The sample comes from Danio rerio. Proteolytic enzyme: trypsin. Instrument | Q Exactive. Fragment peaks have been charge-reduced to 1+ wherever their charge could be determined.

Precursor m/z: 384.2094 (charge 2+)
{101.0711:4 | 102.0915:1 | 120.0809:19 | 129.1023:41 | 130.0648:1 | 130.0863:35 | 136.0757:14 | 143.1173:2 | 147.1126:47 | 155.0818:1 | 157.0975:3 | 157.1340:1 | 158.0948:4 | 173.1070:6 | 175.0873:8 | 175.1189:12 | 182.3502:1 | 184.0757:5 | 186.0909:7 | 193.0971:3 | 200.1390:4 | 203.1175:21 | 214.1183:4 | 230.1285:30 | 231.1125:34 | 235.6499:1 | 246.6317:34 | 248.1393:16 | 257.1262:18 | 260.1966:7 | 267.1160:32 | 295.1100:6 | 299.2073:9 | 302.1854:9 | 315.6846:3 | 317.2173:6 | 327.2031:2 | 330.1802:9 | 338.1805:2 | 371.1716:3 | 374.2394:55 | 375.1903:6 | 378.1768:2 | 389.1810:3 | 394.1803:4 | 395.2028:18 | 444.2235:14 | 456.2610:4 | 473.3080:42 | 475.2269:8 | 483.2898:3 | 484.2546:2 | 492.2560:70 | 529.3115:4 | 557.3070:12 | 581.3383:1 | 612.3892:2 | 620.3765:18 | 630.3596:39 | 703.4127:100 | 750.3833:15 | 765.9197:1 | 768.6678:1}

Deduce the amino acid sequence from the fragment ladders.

The neutral mass of the precursor (m/z 384.2094, 2+) is 766.404 Da.

Starting from water plus a proton (19.018), the y series reads from the C-terminus:
y1 147.1126: +128.0948 = K
y2 260.1966: +113.0840 = L/I
y3 317.2173: +57.0207 = G
y4 374.2394: +57.0221 = G
y5 473.3080: +99.0686 = V
y6 620.3765: +147.0685 = F
The last y ion falls 147.04 short of MH+, which corresponds to M(+15.99)

b ladder (N-terminus first), start = proton (1.007):
b2 295.1100: +294.1027 = perhaps F + M(+15.99), or M + Y (order unknown)
b3 394.1803: +99.0703 = V

M[Oxidation]FVGGIK, calculated mass 766.405 Da, is the peptide that was matched. The ladders do not distinguish L from I.

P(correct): 0.99
Fragment ions: [(120.0809, "immonium F"), (129.1023, "y1-H2O"), (130.0863, "y1-NH3"), (147.1126, "y1"), (214.1183, "internal-VGG"), (231.1125, "b2-CH4SO"), (260.1966, "y2"), (267.1160, "a2"), (295.1100, "b2"), (299.2073, "y3-H2O"), (317.2173, "y3"), (327.2031, "internal-VGGI"), (330.1802, "b3-CH4SO"), (374.2394, "y4"), (394.1803, "b3"), (444.2235, "b5-CH4SO"), (473.3080, "y5"), (557.3070, "b6-CH4SO"), (620.3765, "y6")]